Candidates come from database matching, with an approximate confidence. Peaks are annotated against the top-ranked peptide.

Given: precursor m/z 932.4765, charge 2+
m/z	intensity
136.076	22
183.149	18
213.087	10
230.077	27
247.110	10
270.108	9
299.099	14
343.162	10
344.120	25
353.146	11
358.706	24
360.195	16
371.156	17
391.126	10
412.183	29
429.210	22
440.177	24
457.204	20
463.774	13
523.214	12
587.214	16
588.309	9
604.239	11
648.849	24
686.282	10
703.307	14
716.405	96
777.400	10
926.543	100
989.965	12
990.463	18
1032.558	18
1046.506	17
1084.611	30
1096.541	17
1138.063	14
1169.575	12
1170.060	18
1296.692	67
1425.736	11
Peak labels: y(7) = 777.400 | y(10) = 1032.558 | immonium Y = 136.076
Interpretation: YGANNAQIVGVSVDSIEK (60%)

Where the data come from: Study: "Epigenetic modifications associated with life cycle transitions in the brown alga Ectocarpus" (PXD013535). Sample from Ectocarpus siliculosus. Recorded for this sample: strain: Ec32; material: histones from isolated nuclei; extract: acid-extracted histones, SDS-PAGE gel band, protease digest. Enzyme used for proteolysis: trypsin. Peptides were fragmented with HCD and the spectra were recorded on Q Exactive HF-X.